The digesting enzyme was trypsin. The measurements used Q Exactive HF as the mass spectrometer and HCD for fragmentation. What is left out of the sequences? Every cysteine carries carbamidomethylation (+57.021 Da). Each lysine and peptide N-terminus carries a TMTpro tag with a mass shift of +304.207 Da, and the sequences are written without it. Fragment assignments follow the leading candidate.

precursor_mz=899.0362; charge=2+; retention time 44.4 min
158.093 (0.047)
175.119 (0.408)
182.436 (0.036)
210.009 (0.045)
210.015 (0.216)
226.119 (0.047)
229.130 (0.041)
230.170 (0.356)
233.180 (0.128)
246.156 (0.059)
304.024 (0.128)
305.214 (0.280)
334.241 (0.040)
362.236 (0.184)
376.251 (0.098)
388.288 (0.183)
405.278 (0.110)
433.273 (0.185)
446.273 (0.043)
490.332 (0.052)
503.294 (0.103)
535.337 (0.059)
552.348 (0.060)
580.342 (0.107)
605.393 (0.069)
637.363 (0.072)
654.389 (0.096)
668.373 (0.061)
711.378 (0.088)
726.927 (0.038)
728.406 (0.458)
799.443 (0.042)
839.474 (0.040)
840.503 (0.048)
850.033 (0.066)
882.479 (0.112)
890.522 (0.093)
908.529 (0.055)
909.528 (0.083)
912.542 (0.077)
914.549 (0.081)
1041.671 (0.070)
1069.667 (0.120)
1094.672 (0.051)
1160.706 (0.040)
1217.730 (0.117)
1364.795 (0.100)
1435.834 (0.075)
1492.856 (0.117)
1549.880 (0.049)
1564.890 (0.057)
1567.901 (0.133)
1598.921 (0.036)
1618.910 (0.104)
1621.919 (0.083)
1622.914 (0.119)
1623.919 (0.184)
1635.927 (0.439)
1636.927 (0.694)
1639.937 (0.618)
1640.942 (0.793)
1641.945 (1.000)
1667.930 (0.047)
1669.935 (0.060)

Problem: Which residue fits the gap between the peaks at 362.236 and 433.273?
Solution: They sit 71.037 apart, and that matches alanine (A) (residue mass 71.037).

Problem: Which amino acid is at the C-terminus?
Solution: Arginine, R.

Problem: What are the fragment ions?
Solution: [(175.119, "y1 +R"), (246.156, "y2 +A"), (446.273, "y4 +TV"), (503.294, "y5 +G"), (728.406, "y7 +PQ"), (1160.706, "y8 +K"), (1217.730, "y9 +G"), (1364.795, "y10 +F"), (1435.834, "y11 +A"), (362.236, "b1 +G"), (433.273, "b2 +A"), (580.342, "b3 +F"), (637.363, "b4 +G"), (1069.667, "b5 +K"), (726.927, "b9(2+)"), (158.093, "y1-NH3"), (229.130, "y2-NH3"), (711.378, "y7-NH3"), (334.241, "a1"), (405.278, "a2"), (552.348, "a3"), (1041.671, "a5"), (890.522, "precursor-NH3(2+)"), (305.214, "tag ion")]

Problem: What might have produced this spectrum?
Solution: GAFGKPQGTVAR (prob. 0.99)

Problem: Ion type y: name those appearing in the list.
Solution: y1, y2, y4, y5, y7, y8, y9, y10 and y11.